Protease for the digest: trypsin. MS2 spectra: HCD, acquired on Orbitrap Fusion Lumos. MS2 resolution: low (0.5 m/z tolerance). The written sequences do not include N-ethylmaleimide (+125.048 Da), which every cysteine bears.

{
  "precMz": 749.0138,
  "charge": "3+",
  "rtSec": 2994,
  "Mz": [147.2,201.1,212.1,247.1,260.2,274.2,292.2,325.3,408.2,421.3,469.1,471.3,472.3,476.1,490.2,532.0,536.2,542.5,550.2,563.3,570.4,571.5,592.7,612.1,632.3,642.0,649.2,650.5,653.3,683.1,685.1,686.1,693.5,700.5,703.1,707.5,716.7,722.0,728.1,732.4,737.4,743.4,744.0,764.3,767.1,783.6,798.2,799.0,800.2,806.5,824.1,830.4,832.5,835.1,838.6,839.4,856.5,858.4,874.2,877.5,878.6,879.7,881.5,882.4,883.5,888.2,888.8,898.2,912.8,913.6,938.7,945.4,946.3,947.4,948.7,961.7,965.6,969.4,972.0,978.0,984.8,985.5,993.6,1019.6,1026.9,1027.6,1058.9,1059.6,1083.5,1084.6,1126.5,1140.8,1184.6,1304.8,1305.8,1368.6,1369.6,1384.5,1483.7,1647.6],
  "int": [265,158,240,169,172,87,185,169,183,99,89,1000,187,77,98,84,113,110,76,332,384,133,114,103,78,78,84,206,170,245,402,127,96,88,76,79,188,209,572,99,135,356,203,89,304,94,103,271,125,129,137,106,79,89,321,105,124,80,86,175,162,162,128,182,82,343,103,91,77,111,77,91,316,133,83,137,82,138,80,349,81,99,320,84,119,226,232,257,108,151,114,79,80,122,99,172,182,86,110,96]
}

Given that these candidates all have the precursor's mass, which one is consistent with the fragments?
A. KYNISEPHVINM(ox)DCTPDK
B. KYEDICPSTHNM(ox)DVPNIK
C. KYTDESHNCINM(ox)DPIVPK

B, that is, KYEDICPSTHNM(ox)DVPNIK.

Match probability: 99%
Explained peaks: y1 at 147.2 | y2 at 260.2 | b2-18 at 274.2 | b2 at 292.2 | b5(2+) at 325.3 | b3 at 421.3 | y4 at 471.3 | y4 isotope at 472.3 | b4 at 536.2 | y9(2+) at 542.5 | y5 at 570.4 | y5 isotope at 571.5 | b5-17 at 632.3 | b5 at 649.2 | b10(2+) at 650.5 | y12(2+) at 685.1 | b11(2+) at 707.5 | precursor-18(3+) at 743.4 | y13(2+) at 799.0 | y7 at 832.5 | b13(2+) at 838.6 | b6 at 877.5 | b14(2+) at 888.2 | y15(2+) at 912.8 | y8 at 946.3 | y8 isotope at 947.4 | b16(2+) at 993.6 | y17(2+) at 1058.9 | y9 at 1083.5 | y10 at 1184.6 | y12 at 1368.6 | y12 isotope at 1369.6